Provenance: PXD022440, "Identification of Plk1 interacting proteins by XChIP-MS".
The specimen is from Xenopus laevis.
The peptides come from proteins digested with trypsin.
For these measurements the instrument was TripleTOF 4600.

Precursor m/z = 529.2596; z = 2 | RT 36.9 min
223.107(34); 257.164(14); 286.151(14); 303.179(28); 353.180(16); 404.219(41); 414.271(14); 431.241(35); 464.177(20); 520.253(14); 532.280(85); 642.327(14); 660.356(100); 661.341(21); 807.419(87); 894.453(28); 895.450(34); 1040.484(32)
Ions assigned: 303.18 is y2; 431.24 is y3; 807.42 is y6; 894.45 is y7; 286.15 is y2-NH3; 223.11 is a2; 520.25 is p-H2O²⁺
Call: YSFQTQQR (0.99)
Modifications: none | Formula: C46H68N14O15 | Theoretical neutral mass: 1056.4989 Da | Mass error: +5.5 ppm | Intensity explained: 38% | Cleavages seen: 4 of 7 | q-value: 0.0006 | Source protein: Acaa2-prov protein (acaa2.L, Q7ZTL1) | Position in protein: 182-189 | Taxon: Xenopus laevis | Neutral mass: 1056.505 Da | Order not shown by the fragments: F3-T5, Q7-R8